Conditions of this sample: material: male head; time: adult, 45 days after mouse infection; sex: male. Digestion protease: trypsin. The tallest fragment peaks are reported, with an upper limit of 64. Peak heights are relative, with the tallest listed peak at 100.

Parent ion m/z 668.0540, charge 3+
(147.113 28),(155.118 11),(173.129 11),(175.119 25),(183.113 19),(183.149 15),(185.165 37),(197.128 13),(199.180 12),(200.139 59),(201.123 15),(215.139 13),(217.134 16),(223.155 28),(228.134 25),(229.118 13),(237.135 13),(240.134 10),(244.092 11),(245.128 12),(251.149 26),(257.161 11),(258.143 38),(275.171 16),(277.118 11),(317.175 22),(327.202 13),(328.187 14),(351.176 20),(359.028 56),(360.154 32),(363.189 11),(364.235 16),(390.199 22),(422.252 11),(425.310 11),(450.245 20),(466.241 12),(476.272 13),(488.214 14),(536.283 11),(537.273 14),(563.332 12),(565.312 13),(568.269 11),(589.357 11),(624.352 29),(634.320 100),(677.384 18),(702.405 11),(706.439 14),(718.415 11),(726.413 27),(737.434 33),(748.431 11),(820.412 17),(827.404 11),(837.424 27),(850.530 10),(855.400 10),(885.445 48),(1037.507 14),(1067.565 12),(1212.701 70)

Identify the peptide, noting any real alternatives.
NLVNVHIPYILHIISEK 0.99

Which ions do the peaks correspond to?
* 147.113 = y1
* 200.139 = a2
* 228.134 = b2
* 258.143 = y2-H2O
* 327.202 = b3
* 351.176 = int. NVH
* 363.189 = y3
* 364.235 = int. ILH
* 450.245 = int. VNVH
* 476.272 = y4
* 589.357 = y5
* 624.352 = int. PYILH
* 677.384 = b6
* 726.413 = y6
* 737.434 = int. PYILHI
* 1212.701 = y10